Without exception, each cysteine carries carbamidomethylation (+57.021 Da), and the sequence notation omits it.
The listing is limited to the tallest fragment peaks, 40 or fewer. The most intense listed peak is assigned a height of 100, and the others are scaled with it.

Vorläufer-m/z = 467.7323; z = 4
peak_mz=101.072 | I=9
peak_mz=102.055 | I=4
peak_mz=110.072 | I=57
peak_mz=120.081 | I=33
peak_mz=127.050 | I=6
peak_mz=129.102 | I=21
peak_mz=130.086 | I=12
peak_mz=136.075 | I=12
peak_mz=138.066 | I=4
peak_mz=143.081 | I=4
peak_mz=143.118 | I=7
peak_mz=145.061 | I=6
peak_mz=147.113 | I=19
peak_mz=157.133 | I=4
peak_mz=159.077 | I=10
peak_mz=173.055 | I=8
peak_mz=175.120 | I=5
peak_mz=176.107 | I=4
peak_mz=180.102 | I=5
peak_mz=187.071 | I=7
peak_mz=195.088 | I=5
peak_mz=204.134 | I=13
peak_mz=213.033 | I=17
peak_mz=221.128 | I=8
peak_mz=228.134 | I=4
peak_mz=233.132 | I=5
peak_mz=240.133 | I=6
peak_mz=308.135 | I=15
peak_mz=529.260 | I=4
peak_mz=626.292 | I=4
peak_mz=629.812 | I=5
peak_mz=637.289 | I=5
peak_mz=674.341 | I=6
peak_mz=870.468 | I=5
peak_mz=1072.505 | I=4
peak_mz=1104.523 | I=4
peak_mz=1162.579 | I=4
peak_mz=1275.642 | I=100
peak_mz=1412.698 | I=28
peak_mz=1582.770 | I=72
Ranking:
- DGLP(ox)GHP(ox)GQRGEVGFQGK | 0.70
- none of these | 0.30
Observed mass: 1866.900 Da
Peak assignments: immonium Q 101.07, immonium E 102.06, immonium H 110.07, immonium F 120.08, y1-18 129.10, y1-17 130.09, a2 145.06, y1 147.11, internal-GE-28 159.08, b2 173.06, internal-GE 187.07, internal-GH 195.09, y2 204.13, y4(2+) 240.13, internal-P(ox)GH 308.14, y12-17(2+) 629.81, b11 1104.52, y12 1275.64, y13 1412.70, y15 1582.77

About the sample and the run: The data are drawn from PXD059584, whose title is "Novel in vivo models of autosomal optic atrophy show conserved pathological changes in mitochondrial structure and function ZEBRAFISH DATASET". The sample originates from Danio rerio. Experimental condition: material: larval heads. Proteins were proteolysed with trypsin. Run on Q Exactive. Multiply charged fragments may be listed at their singly charged m/z, since the data were charge-deconvoluted.